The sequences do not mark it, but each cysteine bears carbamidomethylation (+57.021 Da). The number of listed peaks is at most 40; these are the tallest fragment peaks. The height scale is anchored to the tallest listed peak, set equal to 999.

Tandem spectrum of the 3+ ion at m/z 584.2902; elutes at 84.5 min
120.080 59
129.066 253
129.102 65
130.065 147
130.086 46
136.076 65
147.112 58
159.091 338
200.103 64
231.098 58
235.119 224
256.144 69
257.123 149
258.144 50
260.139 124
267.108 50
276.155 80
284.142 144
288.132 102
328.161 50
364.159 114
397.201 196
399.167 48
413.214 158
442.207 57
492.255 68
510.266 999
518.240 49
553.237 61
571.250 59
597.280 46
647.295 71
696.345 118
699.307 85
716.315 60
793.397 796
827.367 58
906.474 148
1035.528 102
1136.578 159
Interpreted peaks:
mz,ion
147.112,y1 +K
276.155,y2 +E
413.214,y3 +H
510.266,y4 +P
696.345,y5 +W
793.397,y6 +P
397.201,y6++
906.474,y7 +L
1035.528,y8 +E
1136.578,y9 +T
129.066,b2 +GA
257.123,b3 +Q
328.161,b4 +A
129.102,y1-H2O
130.086,y1-NH3
258.144,y2-H2O
492.255,y4-H2O
597.280,b6-H2O
699.307,b7-NH3
827.367,b8-H2O
200.103,int. AQ
231.098,int. TE
235.119,int. PH
260.139,int. TW-CO
267.108,int. HE
288.132,int. TW
364.159,int. PHE
647.295,int. PWPHE
159.091,immonium W
Best match: GAQATWTELPWPHEK
Reliability: very high, 99%
Formula: C81H115N21O23
Theoretical neutral mass: 1749.8475 Da
Mass error: +0.7 ppm
Matched intensity: 86%
Backbone bonds with an ion: 12 of 14
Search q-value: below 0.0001
Protein match: Hemopexin (HPX, P02790)
Species: Homo sapiens
Specificity: one end was not made by the enzyme
Residues the ladder does not order: G1-A2, T5-W6

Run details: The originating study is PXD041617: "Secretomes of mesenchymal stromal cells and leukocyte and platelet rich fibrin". Sampled organism(s): Homo sapiens. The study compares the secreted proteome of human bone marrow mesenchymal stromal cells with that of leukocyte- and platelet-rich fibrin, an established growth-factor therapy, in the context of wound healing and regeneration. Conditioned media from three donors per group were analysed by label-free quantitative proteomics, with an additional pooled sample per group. Sample conditions: material: L-PRF conditioned medium; extract: conditioned medium, 3 kDa ultrafiltration. The proteins underwent trypsin digestion. Fragmentation was carried out by HCD, with LTQ Orbitrap Elite as the instrument.